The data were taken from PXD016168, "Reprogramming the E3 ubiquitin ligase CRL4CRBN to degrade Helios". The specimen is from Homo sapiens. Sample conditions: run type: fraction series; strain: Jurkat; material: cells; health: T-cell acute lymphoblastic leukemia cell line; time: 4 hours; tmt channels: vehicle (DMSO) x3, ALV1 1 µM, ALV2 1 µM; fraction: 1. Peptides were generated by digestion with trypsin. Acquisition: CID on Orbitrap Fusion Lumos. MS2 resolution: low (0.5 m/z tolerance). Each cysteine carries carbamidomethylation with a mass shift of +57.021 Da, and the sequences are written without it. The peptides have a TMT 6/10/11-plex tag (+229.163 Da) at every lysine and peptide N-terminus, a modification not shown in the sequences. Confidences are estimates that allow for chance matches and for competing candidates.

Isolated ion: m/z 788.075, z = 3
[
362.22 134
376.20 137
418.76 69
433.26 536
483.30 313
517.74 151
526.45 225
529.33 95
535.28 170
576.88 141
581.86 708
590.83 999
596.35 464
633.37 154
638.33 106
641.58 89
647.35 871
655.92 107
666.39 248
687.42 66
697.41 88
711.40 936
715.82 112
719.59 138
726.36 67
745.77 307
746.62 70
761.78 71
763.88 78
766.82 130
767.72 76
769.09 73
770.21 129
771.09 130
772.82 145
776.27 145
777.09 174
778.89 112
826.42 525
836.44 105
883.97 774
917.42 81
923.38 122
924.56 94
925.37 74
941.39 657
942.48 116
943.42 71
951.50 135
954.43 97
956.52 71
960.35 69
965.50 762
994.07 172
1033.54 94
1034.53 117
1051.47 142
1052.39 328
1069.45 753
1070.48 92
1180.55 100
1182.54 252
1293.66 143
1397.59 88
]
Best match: WLHGLESQIQS[+27.9949]DDYGK, fairly confident, 90%
Modifications: formylation on S11; Formula: C100[13C]8H162N24[15N]2O33; Observed mass: 2361.203 Da; Order not fixed by the main ion series: W1-L2
Ion assignments:
y1	376.20
y2	433.26
y3	596.35
y4	711.40
y5	826.42
y6	941.39
y7	1069.45
y7^2	535.28
y8	1182.54
y9^2	655.92
y10	1397.59
y11^2	763.88
y14^2	917.42
b2	529.33
b3	666.39
b4^2	362.22
b5	836.44
b5^2	418.76
b6^2	483.30
b8	1180.55
b8^2	590.83
b9	1293.66
b9^2	647.35
b11^2	769.09
b13^2	883.97
b15^2	994.07
y6-H2O	923.38
y7-H2O	1051.47
b7-H2O	1034.53
b8-H2O^2	581.86
b14-H2O^2	956.52
a3 or b9-H2O^2	638.33
b6 or b14^2	965.50
b7 or y7-NH3	1052.39
y6+i	942.48
y7+i	1070.48